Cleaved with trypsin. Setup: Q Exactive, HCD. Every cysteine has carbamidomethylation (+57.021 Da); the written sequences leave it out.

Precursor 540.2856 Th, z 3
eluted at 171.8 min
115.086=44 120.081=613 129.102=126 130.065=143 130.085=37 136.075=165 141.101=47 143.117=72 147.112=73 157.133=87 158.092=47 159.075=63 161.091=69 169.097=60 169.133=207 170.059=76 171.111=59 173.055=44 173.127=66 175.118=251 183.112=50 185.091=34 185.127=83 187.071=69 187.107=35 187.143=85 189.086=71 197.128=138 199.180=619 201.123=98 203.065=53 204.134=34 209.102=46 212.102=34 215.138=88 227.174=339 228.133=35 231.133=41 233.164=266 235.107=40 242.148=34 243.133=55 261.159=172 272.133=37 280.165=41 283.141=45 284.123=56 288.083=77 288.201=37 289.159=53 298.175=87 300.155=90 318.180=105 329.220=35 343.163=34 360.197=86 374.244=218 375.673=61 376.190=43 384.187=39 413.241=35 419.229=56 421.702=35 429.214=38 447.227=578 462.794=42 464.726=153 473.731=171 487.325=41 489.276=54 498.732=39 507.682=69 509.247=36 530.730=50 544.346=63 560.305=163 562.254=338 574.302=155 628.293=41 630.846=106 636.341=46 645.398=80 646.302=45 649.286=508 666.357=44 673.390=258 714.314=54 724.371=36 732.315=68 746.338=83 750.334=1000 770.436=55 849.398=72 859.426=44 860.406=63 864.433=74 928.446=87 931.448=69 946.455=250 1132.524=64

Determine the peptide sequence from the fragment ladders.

Precursor record: m/z 540.2856 | charge 3+ | neutral mass 1617.835 Da.

y ladder as read from the C-terminus, with water plus a proton (19.018) as the base:
y1 175.118: +156.100 = R
y2 289.159: +114.041 = N
y3 360.197: +71.038 = A
y4 447.227: +87.030 = S
y5 562.254: +115.027 = D
y6 649.286: +87.032 = S
y7 750.334: +101.048 = T
y8 849.398: +99.064 = V
y9 946.455: +97.057 = P
y ion 1132.524: +186.069 = a gap consistent with W, or A + D, or E + G
Intact peptide (MH+) less the final y ion: 486.32 = a stretch of undetermined residues

Here is the b series, read from the N-terminus and starting from a proton (1.007):
b2 227.174: +226.167 = maybe L/I + L/I
b3 374.244: +147.070 = F
b4 487.325: +113.081 = L/I
b5 544.346: +57.021 = G
b6 673.390: +129.044 = E
b7 770.436: +97.046 = P

These steps get as far as [226.167 Da]FLGEPVTSDSANR, leaving the gaps open. Leu and Ile weigh the same, so both are written L.

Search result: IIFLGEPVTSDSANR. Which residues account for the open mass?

Gap 226.167 -> II (226.168)
Peptide mass: 1617.836 Da (calculated).

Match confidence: confident, 99%
Peak annotations: y1 +R 175.118, y2 +N 289.159, y3 +A 360.197, y4 +S 447.227, y5 +D 562.254, y6 +S 649.286, y7 +T 750.334, y7²⁺ 375.673, y8 +V 849.398, y9 +P 946.455, y9²⁺ 473.731, y11 +GE 1132.524, b2 +II 227.174, b3 +F 374.244, b4 +L 487.325, b5 +G 544.346, b6 +E 673.390, b7 +P 770.436, y1-NH3 158.092, y2-NH3 272.133, y4-H2O 429.214, y7-H2O 732.315, y9-H2O 928.446, y9-H2O²⁺ 464.726, a2 199.180, a6 645.398, int(LG-CO) 143.117, int(SA) 159.075, int(TS-CO) 161.091, int(PV-CO) 169.133, int(LG) 171.111, int(VT-CO) 173.127, int(VT-H2O) 183.112, int(GE) 187.071, int(TS) 189.086, int(PV) 197.128, int(VT) 201.123, int(SD) 203.065, int(IF-CO) 233.164, int(IF) 261.159, int(PVT-H2O) 280.165, int(GEP) 284.123, int(PVT) 298.175, int(LGE) 300.155, int(FLG) 318.180, immonium F 120.081